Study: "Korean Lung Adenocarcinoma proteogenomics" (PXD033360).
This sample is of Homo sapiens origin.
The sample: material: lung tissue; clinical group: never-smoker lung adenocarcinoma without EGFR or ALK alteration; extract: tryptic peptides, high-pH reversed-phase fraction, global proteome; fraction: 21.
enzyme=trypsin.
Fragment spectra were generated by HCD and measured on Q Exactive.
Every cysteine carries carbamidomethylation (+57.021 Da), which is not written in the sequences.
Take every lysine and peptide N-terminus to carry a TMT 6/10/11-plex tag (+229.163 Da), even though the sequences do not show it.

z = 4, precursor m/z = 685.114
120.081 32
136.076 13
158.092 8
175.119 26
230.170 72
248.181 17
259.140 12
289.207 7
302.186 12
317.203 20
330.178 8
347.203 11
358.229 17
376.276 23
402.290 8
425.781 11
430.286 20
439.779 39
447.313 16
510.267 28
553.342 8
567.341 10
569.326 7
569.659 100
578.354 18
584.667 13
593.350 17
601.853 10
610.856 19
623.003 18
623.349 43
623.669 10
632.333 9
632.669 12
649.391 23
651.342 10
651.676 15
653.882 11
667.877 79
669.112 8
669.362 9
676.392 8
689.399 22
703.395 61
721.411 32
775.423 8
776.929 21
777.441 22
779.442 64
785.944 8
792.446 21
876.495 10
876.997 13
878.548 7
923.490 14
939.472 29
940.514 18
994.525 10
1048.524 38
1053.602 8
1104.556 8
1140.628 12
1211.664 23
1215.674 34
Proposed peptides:
1. QYKPSASNAFM[Oxidation]VCGVLYATR - 99%
Modifications: oxidation on M11 | Formula: C116[13C]8H195N29[15N]2O34S2 | Intensity explained: 47% | Bonds covered: 13 of 19 | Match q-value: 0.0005 | Protein's organism: Homo sapiens
Interpreted peaks: 120.081 -> imm. F | 136.076 -> imm. Y | 158.092 -> y1-NH3 | 175.119 -> y1 | 230.170 -> intact tag | 259.140 -> y2-NH3 | 330.178 -> y3-NH3 | 347.203 -> y3 | 358.229 -> b1 | 439.779 -> b3 2+ | 510.267 -> y4 | 567.341 -> b6 2+ | 601.853 -> b7-H2O 2+ | 610.856 -> b7 2+ | 623.349 -> y5 | 667.877 -> b8 2+ | 669.112 -> p-CH4SO 4+ | 669.362 -> p-CH4SO 4+ isotope | 703.395 -> b9 2+ | 776.929 -> b10 2+ | 779.442 -> y7 | 878.548 -> b3 | 939.472 -> y8